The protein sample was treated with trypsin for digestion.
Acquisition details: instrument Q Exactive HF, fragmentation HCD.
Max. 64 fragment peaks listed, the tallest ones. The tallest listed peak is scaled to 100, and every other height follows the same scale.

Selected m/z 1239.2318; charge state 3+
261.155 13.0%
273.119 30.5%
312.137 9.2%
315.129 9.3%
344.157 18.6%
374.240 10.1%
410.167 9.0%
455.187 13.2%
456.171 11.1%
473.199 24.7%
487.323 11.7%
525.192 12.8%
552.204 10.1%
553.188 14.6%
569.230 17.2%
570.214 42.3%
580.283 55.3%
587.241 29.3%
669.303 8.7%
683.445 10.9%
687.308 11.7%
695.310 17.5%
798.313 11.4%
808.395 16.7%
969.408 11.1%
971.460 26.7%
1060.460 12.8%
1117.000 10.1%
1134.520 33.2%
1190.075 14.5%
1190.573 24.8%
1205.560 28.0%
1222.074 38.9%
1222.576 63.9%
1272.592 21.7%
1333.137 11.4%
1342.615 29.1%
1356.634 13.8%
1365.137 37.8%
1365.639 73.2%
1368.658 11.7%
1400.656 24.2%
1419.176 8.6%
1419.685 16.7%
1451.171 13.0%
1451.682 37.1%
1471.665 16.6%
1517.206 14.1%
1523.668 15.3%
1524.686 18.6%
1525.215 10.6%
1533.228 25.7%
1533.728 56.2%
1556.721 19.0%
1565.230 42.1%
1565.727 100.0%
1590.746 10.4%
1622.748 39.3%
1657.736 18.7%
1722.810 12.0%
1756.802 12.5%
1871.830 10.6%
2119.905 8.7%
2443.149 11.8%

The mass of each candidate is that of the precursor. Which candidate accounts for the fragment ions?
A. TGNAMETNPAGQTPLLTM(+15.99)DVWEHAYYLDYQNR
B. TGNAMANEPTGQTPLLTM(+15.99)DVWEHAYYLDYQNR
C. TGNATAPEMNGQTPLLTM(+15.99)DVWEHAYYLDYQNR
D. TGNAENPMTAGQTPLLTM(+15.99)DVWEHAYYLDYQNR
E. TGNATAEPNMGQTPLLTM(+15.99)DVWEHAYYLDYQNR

D - TGNAENPMTAGQTPLLTM(+15.99)DVWEHAYYLDYQNR. Tally of matched b and y ions: 22 for A, 20 for B, 20 for C, 25 for D and 20 for E.

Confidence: 99%
Ion assignments:
m/z 273.119: b3
m/z 315.129: internal NAE
m/z 344.157: b4
m/z 455.187: b5-H2O
m/z 456.171: b5-NH3
m/z 473.199: b5
m/z 569.230: b6-H2O
m/z 570.214: b6-NH3
m/z 580.283: y4
m/z 587.241: b6
m/z 695.310: y5
m/z 798.313: b8-NH3
m/z 808.395: y6
m/z 969.408: b10-H2O
m/z 971.460: y7
m/z 1060.460: y16++
m/z 1117.000: y17++
m/z 1134.520: y8
m/z 1190.075: y19-CH4SO++
m/z 1190.573: y19-CH4SO++ isotope
m/z 1205.560: y9
m/z 1222.074: y19++
m/z 1222.576: y19++ isotope
m/z 1272.592: y20++
m/z 1333.137: y22-CH4SO++
m/z 1342.615: y10
m/z 1356.634: y22-NH3++
m/z 1365.137: y22++
m/z 1365.639: y22++ isotope
m/z 1368.658: y23-CH4SO++
m/z 1400.656: y23++
m/z 1419.176: y24-CH4SO++
m/z 1419.685: y24-CH4SO++ isotope
m/z 1451.171: y24++
m/z 1451.682: y24++ isotope
m/z 1471.665: y11
m/z 1533.228: y26-CH4SO++
m/z 1533.728: y26-CH4SO++ isotope
m/z 1556.721: y26-NH3++
m/z 1565.230: y26++
m/z 1565.727: y26++ isotope
m/z 1657.736: y12
m/z 1756.802: y13
m/z 1871.830: y14
m/z 2119.905: y16
m/z 2443.149: y19